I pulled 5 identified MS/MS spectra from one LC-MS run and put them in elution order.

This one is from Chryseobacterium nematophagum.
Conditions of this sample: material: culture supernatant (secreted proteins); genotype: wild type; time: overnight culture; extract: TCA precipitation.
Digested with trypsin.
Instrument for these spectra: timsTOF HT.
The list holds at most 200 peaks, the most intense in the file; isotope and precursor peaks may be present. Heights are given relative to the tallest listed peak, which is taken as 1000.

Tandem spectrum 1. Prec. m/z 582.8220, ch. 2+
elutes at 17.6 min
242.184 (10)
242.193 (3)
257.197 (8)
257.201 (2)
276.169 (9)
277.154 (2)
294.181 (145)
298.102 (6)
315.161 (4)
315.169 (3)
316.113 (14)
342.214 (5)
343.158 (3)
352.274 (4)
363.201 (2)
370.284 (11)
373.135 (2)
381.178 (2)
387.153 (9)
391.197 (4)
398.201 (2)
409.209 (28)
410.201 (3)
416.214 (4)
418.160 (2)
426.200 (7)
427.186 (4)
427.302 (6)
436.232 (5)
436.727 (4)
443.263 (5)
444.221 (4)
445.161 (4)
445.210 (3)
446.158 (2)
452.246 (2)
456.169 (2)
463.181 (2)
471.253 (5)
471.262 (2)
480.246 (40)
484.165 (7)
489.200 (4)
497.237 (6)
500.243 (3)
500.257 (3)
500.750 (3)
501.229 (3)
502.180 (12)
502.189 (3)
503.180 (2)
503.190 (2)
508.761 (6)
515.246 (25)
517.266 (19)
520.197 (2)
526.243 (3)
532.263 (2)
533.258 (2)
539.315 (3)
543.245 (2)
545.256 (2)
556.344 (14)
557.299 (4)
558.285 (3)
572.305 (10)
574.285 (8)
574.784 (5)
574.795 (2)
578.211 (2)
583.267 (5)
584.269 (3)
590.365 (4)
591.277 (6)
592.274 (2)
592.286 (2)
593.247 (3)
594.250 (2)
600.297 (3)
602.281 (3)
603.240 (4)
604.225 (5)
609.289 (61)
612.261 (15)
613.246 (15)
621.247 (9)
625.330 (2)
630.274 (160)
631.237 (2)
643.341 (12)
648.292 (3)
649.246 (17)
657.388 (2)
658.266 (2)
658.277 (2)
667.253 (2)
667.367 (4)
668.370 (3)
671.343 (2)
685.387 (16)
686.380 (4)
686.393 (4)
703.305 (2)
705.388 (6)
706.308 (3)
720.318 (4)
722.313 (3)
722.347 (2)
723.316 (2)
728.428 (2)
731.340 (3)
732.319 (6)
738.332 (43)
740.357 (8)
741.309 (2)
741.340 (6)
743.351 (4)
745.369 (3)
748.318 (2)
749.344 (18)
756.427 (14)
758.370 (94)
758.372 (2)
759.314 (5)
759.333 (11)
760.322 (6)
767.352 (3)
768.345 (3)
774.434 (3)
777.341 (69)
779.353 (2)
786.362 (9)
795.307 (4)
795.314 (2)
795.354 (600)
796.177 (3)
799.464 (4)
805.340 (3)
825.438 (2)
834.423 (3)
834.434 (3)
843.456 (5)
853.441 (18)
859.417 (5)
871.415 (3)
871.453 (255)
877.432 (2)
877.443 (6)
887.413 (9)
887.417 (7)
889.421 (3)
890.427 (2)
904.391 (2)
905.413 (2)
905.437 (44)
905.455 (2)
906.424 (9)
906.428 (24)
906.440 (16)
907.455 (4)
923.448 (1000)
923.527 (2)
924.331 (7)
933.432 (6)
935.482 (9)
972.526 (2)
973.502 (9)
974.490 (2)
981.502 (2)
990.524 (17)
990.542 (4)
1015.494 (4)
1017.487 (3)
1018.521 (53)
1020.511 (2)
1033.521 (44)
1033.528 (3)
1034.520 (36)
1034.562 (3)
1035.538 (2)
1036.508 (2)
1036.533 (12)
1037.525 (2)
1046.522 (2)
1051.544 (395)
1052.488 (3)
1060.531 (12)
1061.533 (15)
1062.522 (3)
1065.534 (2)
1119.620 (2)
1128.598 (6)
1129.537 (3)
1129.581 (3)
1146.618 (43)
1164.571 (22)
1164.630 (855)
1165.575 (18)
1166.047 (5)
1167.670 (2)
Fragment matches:
mz,ion
294.18,y2
409.21,y3
480.25,y4
609.29,y5
738.33,y6
795.35,y7
923.45,y8
1051.54,y9
242.18,b2
370.28,b3
427.30,b4
556.34,b5
685.39,b6
756.43,b7
871.45,b8
436.23,b8 2+
1018.52,b9
276.17,y2-H2O
277.15,y2-NH3
391.20,y3-H2O
591.28,y5-H2O
720.32,y6-H2O
777.34,y7-H2O
905.44,y8-H2O
906.43,y8-NH3
1033.53,y9-H2O
517.27,y9-H2O 2+
352.27,b3-H2O
539.32,b5-NH3
853.44,b8-H2O
728.43,a7
843.46,a8
990.52,a9
1164.63,p
257.20,int. KK
298.10,int. GEE-H2O
315.17,int. KGE
316.11,int. GEE
387.15,int. GEEA
443.26,int. KKGE
463.18,int. EADF
686.39,b6 isotope
Proposed peptides:
* IKKGEEADFK - high
Backbone bonds with an ion: 9 of 9
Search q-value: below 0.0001
Another precursor seems to contribute: ETTEDKLSSR (2+), giving y5 590.37, y6 705.39, y7 834.43, y8 935.48, y9 1036.53

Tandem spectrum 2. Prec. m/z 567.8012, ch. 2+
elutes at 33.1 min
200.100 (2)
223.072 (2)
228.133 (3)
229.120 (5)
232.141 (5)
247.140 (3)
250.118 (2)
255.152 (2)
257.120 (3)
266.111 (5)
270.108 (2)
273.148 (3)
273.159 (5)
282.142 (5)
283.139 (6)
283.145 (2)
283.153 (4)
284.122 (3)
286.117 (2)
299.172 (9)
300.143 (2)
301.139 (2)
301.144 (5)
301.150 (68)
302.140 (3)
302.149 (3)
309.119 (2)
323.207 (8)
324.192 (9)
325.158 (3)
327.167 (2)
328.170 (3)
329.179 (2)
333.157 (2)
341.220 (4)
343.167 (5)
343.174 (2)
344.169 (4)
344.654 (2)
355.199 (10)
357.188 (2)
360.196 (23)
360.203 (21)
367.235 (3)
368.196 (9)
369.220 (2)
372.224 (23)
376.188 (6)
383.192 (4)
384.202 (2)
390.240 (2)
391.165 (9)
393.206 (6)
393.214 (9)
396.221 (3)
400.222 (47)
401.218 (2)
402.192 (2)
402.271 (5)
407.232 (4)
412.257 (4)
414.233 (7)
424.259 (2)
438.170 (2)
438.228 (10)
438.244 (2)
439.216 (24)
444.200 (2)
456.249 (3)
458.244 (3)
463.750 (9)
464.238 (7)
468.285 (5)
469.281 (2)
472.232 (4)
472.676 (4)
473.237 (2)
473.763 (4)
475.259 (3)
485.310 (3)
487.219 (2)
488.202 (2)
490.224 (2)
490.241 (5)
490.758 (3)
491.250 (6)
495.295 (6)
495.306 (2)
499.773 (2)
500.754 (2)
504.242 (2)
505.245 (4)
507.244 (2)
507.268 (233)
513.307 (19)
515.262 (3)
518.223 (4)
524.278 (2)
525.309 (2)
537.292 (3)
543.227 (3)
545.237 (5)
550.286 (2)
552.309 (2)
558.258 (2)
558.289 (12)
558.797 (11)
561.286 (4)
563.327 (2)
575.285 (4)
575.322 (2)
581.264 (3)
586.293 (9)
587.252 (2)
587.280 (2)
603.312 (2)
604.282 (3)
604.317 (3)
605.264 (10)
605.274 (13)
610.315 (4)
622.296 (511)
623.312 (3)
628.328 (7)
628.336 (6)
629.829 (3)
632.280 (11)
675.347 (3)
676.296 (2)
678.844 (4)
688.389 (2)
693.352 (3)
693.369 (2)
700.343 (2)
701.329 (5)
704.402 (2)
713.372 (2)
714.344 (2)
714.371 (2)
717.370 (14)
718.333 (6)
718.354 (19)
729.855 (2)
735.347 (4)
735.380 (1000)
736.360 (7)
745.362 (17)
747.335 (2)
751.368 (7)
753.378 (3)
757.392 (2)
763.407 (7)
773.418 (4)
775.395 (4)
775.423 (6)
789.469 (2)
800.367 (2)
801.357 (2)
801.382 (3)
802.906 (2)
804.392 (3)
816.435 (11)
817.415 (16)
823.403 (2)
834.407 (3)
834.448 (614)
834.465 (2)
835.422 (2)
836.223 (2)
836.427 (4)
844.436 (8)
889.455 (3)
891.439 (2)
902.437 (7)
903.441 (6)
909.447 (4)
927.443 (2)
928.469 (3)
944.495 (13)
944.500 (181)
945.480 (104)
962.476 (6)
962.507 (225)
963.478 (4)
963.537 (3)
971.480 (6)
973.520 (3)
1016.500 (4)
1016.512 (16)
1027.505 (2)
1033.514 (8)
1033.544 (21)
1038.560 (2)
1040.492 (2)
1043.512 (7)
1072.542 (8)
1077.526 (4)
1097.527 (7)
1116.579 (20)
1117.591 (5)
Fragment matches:
mz,ion
232.14,y2
360.20,y3
507.27,y4
622.30,y5
735.38,y6
368.20,y6 2+
834.45,y7
962.51,y8
1033.54,y9
301.15,b3
400.22,b4
513.31,b5
628.33,b6
775.40,b7
343.17,y3-NH3
490.24,y4-NH3
604.28,y5-H2O
605.27,y5-NH3
717.37,y6-H2O
718.35,y6-NH3
816.44,y7-H2O
817.42,y7-NH3
944.50,y8-H2O
945.48,y8-NH3
1016.51,y9-NH3
283.14,b3-H2O
284.12,b3-NH3
383.19,b4-NH3
495.30,b5-H2O
610.32,b6-H2O
757.39,b7-H2O
273.16,a3
372.22,a4
485.31,a5
558.80,p-H2O 2+
228.13,int. QV
229.12,int. LD
299.17,int. AQV
333.16,int. FQG
341.22,int. QVL
376.19,int. LDF
391.17,int. DFQ
412.26,int. AQVL
456.25,int. QVLD
475.26,int. VLDF
Proposed peptides:
* TAQVLDFQGR - high
Backbone bonds with an ion: 8 of 9
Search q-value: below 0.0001

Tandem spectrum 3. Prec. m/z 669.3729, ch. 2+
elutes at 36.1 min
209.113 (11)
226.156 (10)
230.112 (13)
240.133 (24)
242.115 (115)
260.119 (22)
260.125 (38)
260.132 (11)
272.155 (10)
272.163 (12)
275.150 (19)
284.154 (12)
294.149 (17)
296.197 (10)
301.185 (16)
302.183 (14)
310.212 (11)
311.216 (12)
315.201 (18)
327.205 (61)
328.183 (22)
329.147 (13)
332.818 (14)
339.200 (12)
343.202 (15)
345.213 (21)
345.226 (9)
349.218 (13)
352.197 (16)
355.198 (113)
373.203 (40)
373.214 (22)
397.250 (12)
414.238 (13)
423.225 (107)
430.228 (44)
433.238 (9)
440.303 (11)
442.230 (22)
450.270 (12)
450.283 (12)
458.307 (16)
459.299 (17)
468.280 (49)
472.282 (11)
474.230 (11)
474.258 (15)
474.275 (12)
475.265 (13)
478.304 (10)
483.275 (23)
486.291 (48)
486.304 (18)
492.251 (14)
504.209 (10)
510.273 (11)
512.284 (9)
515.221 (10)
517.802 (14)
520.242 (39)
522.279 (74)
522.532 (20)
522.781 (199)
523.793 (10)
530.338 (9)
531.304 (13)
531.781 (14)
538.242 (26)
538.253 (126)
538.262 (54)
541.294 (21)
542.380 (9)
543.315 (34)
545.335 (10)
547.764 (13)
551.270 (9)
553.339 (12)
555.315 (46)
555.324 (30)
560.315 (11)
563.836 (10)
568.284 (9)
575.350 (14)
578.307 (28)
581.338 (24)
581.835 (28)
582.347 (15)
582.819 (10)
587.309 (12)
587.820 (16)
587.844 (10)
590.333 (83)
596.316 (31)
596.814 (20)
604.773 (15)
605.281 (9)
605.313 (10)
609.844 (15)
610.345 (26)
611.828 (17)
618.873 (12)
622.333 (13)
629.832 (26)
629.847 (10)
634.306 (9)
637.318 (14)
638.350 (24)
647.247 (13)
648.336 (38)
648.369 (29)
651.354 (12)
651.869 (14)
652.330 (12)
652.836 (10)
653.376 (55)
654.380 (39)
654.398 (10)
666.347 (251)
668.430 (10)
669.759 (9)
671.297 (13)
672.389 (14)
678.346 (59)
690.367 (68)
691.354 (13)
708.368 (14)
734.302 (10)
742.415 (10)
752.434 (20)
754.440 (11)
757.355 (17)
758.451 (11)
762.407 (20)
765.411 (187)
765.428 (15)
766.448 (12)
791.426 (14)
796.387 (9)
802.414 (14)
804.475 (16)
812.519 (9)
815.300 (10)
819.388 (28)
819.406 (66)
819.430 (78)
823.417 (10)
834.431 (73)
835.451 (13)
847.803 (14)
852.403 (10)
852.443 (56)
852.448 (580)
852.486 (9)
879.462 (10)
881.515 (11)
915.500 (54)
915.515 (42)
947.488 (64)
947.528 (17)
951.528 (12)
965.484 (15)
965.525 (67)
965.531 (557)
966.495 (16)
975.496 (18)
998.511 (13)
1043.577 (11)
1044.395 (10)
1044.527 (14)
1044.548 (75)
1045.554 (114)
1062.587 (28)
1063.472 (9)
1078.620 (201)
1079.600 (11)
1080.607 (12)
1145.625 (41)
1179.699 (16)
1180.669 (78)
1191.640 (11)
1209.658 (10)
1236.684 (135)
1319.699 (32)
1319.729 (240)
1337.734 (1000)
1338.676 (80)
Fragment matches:
mz,ion
423.23,y3
538.25,y4
666.35,y5
765.41,y6
852.45,y7
965.53,y8
483.28,y8 2+
1078.62,y9
590.33,y10 2+
1236.68,y11
260.13,b3
373.20,b4
486.29,b5
672.39,b7
915.52,b9
1062.59,b10
1191.64,b11
596.32,b11 2+
520.24,y4-H2O
648.34,y5-H2O
834.43,y7-H2O
947.53,y8-H2O
474.26,y8-H2O 2+
531.30,y9-NH3 2+
581.34,y10-H2O 2+
609.84,y11-H2O 2+
242.12,b3-H2O
355.20,b4-H2O
468.28,b5-H2O
555.32,b6-H2O
1045.55,b10-NH3
522.78,b10-H2O 2+
587.31,b11-H2O 2+
345.21,a4
1337.73,p
272.16,int. GTI
315.20,int. SVK
430.23,int. SVKD
581.84,y10-H2O 2+ isotope
596.81,b11 2+ isotope
Proposed peptides:
* TGTILSVKDFEK - high
Backbone bonds with an ion: 11 of 11
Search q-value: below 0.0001

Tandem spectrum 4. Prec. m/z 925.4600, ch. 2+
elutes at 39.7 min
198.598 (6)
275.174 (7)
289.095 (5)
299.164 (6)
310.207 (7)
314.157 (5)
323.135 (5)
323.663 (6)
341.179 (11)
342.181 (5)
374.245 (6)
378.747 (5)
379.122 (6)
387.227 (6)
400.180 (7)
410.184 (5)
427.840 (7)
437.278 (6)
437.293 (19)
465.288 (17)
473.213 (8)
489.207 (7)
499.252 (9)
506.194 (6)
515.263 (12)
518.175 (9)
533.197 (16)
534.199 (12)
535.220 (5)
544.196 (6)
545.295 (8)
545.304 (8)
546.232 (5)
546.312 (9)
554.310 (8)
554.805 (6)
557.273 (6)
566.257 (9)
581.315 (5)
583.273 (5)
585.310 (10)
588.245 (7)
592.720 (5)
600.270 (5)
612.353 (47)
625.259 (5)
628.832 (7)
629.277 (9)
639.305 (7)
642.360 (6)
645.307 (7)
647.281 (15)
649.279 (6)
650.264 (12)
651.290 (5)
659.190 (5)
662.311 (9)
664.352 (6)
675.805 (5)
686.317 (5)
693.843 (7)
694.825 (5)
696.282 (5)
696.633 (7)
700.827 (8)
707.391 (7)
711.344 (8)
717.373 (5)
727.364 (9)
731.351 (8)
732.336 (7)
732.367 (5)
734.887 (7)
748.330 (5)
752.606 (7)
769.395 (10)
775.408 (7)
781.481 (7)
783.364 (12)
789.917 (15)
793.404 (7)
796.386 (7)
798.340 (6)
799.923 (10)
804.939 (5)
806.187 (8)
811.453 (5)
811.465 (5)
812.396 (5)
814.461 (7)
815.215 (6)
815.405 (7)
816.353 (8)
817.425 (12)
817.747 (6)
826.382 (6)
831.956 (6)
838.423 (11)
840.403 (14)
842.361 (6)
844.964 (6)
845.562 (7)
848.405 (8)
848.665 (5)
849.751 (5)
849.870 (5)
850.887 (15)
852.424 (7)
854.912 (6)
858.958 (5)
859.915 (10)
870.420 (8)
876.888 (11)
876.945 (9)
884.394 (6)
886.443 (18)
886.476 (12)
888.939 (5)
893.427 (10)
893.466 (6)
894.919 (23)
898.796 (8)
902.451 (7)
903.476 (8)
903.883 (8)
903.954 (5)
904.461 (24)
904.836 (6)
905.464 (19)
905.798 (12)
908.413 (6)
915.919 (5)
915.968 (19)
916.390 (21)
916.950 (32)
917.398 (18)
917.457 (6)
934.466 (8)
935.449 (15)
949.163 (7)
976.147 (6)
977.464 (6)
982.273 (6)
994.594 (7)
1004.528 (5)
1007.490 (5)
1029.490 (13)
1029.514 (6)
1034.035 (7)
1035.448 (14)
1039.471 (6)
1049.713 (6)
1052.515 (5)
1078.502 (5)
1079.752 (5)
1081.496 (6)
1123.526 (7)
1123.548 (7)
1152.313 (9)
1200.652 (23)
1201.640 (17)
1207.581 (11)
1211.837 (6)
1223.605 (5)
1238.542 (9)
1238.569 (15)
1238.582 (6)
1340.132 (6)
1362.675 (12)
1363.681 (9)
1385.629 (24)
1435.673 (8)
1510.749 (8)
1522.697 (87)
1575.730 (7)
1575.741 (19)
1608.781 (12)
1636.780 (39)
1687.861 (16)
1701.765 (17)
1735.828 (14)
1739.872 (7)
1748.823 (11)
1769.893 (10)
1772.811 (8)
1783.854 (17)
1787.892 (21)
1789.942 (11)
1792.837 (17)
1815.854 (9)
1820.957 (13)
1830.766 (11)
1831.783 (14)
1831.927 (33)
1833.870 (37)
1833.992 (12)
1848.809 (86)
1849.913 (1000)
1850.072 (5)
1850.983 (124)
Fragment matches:
mz,ion
275.17,y2
374.25,y3
545.30,y5
935.45,y8
1123.55,y10
1238.57,y11
1385.63,y12
1522.70,y13
465.29,b4
612.35,b5
1029.49,b9
515.26,b9 2+
1575.74,b14
852.42,b15 2+
859.92,y15-H2O 2+
796.39,b7-H2O
916.95,p-NH3 2+
1849.91,p
917.46,p-NH3 2+ isotope
Proposed peptides:
* ITLHFDSTNFEGNVQK - fairly high
Backbone bonds with an ion: 10 of 15
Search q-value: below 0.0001

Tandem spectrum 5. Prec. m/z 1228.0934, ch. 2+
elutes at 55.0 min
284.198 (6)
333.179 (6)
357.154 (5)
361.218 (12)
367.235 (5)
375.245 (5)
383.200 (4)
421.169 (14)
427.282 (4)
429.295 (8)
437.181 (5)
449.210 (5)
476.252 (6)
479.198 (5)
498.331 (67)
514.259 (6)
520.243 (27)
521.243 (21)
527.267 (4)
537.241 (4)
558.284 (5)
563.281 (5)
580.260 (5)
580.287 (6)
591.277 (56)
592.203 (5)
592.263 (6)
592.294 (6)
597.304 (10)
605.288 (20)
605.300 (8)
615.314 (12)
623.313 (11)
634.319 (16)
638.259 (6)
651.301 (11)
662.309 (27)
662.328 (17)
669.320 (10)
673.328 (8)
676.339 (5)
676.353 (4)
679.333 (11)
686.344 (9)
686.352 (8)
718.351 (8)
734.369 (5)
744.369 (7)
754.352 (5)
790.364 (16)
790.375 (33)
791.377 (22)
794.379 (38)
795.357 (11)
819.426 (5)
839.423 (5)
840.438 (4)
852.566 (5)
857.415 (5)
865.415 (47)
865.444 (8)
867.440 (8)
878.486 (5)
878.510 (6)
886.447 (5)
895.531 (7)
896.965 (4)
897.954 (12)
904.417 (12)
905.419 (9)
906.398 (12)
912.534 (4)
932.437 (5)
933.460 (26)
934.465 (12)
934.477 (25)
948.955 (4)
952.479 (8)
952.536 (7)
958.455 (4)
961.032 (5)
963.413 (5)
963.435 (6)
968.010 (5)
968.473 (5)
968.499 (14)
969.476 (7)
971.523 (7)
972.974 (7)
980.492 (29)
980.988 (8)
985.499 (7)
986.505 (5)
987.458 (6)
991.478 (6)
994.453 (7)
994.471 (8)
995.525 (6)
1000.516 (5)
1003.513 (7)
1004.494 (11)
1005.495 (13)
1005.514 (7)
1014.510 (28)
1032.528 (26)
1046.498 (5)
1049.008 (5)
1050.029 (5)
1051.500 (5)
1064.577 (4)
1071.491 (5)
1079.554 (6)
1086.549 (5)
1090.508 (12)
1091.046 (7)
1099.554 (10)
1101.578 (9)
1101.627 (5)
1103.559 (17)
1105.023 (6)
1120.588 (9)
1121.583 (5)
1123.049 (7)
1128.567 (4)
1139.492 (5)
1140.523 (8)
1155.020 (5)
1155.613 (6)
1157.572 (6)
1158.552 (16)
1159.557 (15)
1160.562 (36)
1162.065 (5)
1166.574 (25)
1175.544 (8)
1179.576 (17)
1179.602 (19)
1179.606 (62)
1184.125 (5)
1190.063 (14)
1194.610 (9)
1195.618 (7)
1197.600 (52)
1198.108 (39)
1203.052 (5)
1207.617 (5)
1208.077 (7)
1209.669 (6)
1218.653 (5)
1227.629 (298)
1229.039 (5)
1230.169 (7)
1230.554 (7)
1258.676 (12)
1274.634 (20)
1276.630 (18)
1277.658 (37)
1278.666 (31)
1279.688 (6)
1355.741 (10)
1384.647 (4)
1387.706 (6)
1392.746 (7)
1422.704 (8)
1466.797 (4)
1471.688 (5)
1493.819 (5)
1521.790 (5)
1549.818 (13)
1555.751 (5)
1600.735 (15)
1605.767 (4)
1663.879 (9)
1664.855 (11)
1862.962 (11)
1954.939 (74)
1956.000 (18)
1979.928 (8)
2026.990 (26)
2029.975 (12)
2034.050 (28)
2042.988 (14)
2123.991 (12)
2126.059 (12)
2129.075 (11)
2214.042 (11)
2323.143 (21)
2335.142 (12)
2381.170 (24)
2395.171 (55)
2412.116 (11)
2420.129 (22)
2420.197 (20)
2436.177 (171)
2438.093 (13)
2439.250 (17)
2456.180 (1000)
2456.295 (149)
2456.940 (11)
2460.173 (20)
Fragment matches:
mz,ion
361.22,y3
476.25,y4
623.31,y5
794.38,y7
865.42,y8
1079.55,y10
1166.57,y11
669.32,b8
839.42,b10
968.47,b11
605.30,y5-H2O
651.30,b8-H2O
Proposed peptides:
* [-17.0265]-QLGGSATAGLESSM[+15.9949]STLAGNFDSVR - fairly high
Backbone bonds with an ion: 10 of 24
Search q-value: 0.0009
Another precursor seems to contribute: DAAYVAAQNGTIVFVNTLDGSAAGK (2+), giving b4 421.17, b5 520.24, b6 591.28, y7 605.29, b7 662.31, b8 790.38, b9 904.42, y10 933.46, y11 1032.53, y12 1179.60, b13 1274.63, y13 1278.67, y16 1549.82, y19 1862.96